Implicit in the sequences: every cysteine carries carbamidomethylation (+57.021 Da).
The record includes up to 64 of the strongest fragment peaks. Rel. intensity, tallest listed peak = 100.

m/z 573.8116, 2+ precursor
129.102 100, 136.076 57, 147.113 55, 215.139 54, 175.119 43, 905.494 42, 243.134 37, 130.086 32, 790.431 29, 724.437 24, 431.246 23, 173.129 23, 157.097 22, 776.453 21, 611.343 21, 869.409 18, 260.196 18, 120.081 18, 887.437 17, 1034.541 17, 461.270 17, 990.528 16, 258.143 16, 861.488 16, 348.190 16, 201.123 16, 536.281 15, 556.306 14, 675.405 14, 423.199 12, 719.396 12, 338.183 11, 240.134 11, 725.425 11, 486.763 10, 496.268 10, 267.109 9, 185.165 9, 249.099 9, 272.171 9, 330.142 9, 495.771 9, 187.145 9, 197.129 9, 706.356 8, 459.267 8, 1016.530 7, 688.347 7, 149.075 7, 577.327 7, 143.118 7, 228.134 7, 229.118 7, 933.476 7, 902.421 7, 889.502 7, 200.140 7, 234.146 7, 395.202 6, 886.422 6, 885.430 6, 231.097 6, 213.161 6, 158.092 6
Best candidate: GVEHLSTYLK 0.99
Modifications: none | Monoisotopic mass: 1145.6081 Da | Error: +0.5 ppm | Bonds covered: 6 of 9 | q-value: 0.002
Peak annotations: y1 +K (147.113) | y2 +L (260.196) | y5 +STY (611.343) | y6 +L (724.437) | y7 +H (861.488) | y7 2+ (431.246) | y8 +E (990.528) | y8 2+ (495.771) | b2 +GV (157.097) | b4 +EH (423.199) | b5 +L (536.281) | b8 +STY (887.437) | y1-NH3 (130.086) | y8-H2O 2+ (486.763) | b7-H2O (706.356) | b8-H2O (869.409) | a2 (129.102) | a3 (258.143) | a4 (395.202) | internal LS-CO (173.129) | internal LS (201.123) | internal VE (229.118) | internal EH-H2O (249.099) | internal EH (267.109) | internal HLS (338.183) | immonium Y (136.076) | y8 2+ isotope (496.268)

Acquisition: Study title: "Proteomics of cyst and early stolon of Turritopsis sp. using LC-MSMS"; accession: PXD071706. Experimental condition: organism: Turritopsis sp; material: early stolon; treatment: mechanical injury. The sample was digested using trypsin. Mass spectrometer LTQ Orbitrap, fragmentation HCD.